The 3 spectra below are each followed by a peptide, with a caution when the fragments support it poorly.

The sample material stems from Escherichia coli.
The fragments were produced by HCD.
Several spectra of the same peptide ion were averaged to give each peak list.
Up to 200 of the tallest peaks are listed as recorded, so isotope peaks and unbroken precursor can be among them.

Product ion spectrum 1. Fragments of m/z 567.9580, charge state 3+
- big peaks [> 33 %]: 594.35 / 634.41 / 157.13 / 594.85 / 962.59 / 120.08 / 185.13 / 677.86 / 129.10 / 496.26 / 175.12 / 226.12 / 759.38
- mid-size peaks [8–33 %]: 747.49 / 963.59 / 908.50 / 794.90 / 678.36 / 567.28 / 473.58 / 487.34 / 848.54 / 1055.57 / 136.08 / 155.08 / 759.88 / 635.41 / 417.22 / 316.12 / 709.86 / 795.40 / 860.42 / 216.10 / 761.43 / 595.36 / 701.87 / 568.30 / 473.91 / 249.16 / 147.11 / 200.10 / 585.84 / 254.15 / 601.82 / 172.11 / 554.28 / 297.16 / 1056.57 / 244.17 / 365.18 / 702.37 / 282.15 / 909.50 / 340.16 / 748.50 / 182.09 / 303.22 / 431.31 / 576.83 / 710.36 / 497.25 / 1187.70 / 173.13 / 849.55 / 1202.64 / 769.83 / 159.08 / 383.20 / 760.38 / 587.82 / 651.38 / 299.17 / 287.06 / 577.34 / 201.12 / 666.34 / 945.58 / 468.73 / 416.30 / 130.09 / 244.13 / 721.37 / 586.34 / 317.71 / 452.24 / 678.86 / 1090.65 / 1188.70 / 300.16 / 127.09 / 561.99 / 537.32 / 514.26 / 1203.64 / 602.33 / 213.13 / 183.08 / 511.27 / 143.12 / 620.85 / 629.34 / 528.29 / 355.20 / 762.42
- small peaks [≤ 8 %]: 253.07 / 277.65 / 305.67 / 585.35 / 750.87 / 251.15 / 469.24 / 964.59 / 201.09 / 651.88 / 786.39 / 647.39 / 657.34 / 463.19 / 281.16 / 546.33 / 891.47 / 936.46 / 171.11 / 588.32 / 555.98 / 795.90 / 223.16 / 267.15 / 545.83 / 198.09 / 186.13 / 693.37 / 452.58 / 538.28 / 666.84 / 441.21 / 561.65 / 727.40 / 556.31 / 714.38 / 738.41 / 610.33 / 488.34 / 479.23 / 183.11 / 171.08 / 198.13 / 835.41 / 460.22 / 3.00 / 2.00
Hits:
#1 LADAEFFFNTDRKK	firm, 99%
Modified residues: none
Peaks accounted for: a2 157.13 | F immonium 120.08 | b2 185.13 | y1-18 129.10 | y12^2+ 759.38 | y7 908.50 | y13^2+ 794.90 | y8 1055.57 | y12^2+ iso1 759.88 | int. DAE 316.12 | y13^2+ iso1 795.40 | y6 761.43 | y1 147.11 | y9^2+ 601.82 | y8 iso1 1056.57 | b3-18 282.15 | y7 iso1 909.50 | y3 431.31 | y9 1202.64 | y12^2+ iso2 760.38 | y10^2+ 666.34 | y1-17 130.09 | b3 300.16 | y9 iso1 1203.64 | y9^2+ iso1 602.33 | y8^2+ 528.29 | y6 iso1 762.42 | y12-17^2+ 750.87 | y13-17^2+ 786.39 | y5 647.39 | y10-18^2+ 657.34 | int. DAEF 463.19 | y7-17 891.47 | y13^2+ iso2 795.90 | y10^2+ iso1 666.84

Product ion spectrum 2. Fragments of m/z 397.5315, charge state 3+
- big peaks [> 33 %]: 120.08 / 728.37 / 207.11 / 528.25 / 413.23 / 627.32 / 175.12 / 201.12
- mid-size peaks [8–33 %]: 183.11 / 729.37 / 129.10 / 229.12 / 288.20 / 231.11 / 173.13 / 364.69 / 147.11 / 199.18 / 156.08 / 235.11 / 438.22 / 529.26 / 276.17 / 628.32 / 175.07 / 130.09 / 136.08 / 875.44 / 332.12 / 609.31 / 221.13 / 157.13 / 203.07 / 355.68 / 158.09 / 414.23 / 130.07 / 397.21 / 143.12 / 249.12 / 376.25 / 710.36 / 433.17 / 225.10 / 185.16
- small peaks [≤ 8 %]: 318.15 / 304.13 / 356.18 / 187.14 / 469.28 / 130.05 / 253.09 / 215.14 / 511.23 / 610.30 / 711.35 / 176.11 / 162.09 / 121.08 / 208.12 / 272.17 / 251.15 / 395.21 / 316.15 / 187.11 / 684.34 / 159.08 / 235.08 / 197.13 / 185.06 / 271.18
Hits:
#1 LDSFTVDHTR	firm, 99%
Modified residues: none
Peaks accounted for: F immonium 120.08 | y6 728.37 | int. SF-28 207.11 | y4 528.25 | y3 413.23 | y5 627.32 | y1 175.12 | a2 201.12 | y6 iso1 729.37 | b2 229.12 | int. FT-18 231.11 | y6^2+ 364.69 | int. SF 235.11 | y7^2+ 438.22 | y4 iso1 529.26 | y2 276.17 | y5 iso1 628.32 | int. DS-28 175.07 | y7 875.44 | y5-18 609.31 | int. FT-28 221.13 | int. DS 203.07 | y6-18^2+ 355.68 | y1-17 158.09 | y3 iso1 414.23 | int. FT 249.12 | y6-18 710.36 | int. DH-28 225.10 | y6-18^2+ iso1 356.18 | int. DH 253.09 | y5-18 iso1 610.30 | y6-18 iso1 711.35 | F immonium iso1 121.08 | int. SF-28 iso1 208.12 | y3-18 395.21 | b3 316.15 | int. DS-18 185.06

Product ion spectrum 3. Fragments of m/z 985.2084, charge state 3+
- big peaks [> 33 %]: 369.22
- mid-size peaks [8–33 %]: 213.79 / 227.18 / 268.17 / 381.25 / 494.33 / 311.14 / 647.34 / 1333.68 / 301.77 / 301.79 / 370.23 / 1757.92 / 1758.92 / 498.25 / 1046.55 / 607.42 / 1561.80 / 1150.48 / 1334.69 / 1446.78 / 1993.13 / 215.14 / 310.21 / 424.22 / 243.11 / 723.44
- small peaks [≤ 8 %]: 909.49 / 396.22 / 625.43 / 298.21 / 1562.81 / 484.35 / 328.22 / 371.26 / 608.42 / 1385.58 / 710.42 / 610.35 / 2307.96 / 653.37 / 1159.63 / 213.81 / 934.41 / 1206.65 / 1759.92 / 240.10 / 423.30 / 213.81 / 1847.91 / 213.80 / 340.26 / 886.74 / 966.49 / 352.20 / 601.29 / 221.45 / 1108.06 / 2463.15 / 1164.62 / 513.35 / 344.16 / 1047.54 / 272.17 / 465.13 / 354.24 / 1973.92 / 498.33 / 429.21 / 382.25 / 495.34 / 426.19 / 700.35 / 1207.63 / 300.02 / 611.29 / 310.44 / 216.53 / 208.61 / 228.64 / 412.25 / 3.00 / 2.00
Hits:
#1 LLATLLLNQTN[Deamidated]PVDLSSLHQQNAVPPR	tentative, 50%
#2 LLATLLLN[Deamidated]QTNPVDLSSLHQQNAVPPR	tentative, 50%
Peaks accounted for (first sequence): y3 369.22 | b2 227.18 | int. AVP 268.17 | b4-18 381.25 | b5-18 494.33 | y12 1333.68 | y3 iso1 370.23 | y16 1757.92 | y16 iso1 1758.92 | y9 1046.55 | b6-18 607.42 | y14 1561.80 | y12 iso1 1334.69 | y13 1446.78 | int. TL 215.14 | int. TLL-18 310.21 | int. NQ 243.11 | y8 909.49 | b6 625.43 | b3 298.21 | y14 iso1 1562.81 | int. TLL 328.22 | b6-18 iso1 608.42 | y6 653.37 | y10 1159.63 | y16 iso2 1759.92 | int. LLL 340.26 | y3-17 352.20 | int. NQT 344.16 | y9 iso1 1047.54 | y2 272.17 | b4-18 iso1 382.25 | b5-18 iso1 495.34